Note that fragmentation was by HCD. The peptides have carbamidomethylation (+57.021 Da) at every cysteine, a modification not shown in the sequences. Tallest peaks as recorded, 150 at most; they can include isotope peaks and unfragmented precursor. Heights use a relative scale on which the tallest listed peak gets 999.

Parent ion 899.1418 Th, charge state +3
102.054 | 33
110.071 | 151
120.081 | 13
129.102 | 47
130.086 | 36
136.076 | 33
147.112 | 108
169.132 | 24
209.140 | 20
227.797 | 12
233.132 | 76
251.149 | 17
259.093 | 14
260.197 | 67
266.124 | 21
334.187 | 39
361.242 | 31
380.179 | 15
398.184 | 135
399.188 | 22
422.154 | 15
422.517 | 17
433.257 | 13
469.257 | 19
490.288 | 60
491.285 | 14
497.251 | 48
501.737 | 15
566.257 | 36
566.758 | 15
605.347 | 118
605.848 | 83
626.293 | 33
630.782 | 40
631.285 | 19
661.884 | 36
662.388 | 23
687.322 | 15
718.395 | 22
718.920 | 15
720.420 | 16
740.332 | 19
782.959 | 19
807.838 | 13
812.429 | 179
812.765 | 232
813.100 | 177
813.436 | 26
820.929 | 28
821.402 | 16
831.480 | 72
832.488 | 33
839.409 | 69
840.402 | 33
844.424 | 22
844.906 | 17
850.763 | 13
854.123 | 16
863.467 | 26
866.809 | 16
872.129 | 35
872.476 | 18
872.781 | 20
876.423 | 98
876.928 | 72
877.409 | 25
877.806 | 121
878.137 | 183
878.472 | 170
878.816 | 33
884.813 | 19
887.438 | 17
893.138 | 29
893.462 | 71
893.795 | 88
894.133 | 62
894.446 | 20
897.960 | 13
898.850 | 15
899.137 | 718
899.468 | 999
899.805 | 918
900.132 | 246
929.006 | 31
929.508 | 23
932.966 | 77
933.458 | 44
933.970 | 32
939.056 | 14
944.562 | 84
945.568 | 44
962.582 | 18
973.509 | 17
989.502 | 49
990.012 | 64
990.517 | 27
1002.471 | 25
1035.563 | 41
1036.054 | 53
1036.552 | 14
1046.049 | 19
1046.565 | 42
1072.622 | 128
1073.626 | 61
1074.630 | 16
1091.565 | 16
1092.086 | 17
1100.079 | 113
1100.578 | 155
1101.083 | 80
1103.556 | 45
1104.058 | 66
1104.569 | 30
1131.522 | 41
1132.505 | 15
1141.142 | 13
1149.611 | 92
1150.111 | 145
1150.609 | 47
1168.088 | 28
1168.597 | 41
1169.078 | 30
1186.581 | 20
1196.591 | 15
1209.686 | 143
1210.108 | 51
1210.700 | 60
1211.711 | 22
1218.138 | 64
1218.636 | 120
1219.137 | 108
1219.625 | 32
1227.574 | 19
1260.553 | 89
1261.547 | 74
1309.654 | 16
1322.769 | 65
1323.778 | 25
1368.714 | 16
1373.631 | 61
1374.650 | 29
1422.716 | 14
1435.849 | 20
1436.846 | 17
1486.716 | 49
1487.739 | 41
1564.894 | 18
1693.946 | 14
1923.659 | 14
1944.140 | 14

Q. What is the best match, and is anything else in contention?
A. M(+15.99)IHVENVYEEILHQILLDETLK
Match confidence: 0.99

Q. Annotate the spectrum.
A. 147.11: y1 | 260.20: y2 | 361.24: y3 | 490.29: y4 | 718.40: y6 | 831.48: y7 | 944.56: y8 | 1072.62: y9 | 1209.69: y10 | 605.35: y10^2 | 1322.77: y11 | 661.88: y11^2 | 1435.85: y12 | 1564.89: y13 | 782.96: y13^2 | 1693.95: y14 | 929.01: y15^2 | 1035.56: y17^2 | 1100.08: y18^2 | 1149.61: y19^2 | 1218.14: y20^2 | 812.43: y20^3 | 398.18: b3 | 497.25: b4 | 626.29: b5 | 740.33: b6 | 839.41: b7 | 1002.47: b8 | 501.74: b8^2 | 1131.52: b9 | 566.26: b9^2 | 1260.55: b10 | 630.78: b10^2 | 1373.63: b11 | 687.32: b11^2 | 1486.72: b12 | 876.42: b14^2 | 932.97: b15^2 | 989.50: b16^2 | 1046.05: b17^2 | 1103.56: b18^2 | 1168.09: b19^2 | 129.10: y1-18 | 130.09: y1-17 | 1091.57: y18-17^2 | 334.19: b3-64 | 380.18: b3-18 | 433.26: b4-64 | 821.40: b7-18 | 1422.72: b12-64 | 1210.11: b20-17^2 | 233.13: a2 | 469.26: a4 | 877.81: parent-64^3 | 893.14: parent-18^3 | 893.46: parent-17^3 | 899.14: parent^3 | 251.15: int. IH | 259.09: int. EE | 266.12: int. HQ | 422.15: int. YEE | 102.05: E immonium | 110.07: H immonium | 136.08: Y immonium | 399.19: b3 M+1 | 566.76: b9^2 M+1 | 605.85: y10^2 M+1 | 631.29: b10^2 M+1 | 662.39: y11^2 M+1 | 812.77: y20^3 M+1 | 813.10: y20^3 M+2 | 813.44: y20^3 M+3 | 832.49: y7 M+1 | 876.93: b14^2 M+1 | 878.14: parent-64^3 M+1 | 878.47: parent-64^3 M+2 | 893.80: parent-17^3 M+1 | 894.13: parent-17^3 M+2 | 899.47: parent^3 M+1 | 899.81: parent^3 M+2 | 900.13: parent^3 M+3 | 929.51: y15^2 M+1 | 945.57: y8 M+1 | 990.01: b16^2 M+1 | 990.52: b16^2 M+2 | 1073.63: y9 M+1 | 1074.63: y9 M+2 | 1100.58: y18^2 M+1 | 1101.08: y18^2 M+2 | 1104.06: b18^2 M+1 | 1104.57: b18^2 M+2 | 1150.11: y19^2 M+1 | 1150.61: y19^2 M+2 | 1168.60: b19^2 M+1 | 1210.70: y10 M+1 | 1211.71: y10 M+2 | 1218.64: y20^2 M+1 | 1219.14: y20^2 M+2 | 1261.55: b10 M+1 | 1323.78: y11 M+1 | 1436.85: y12 M+1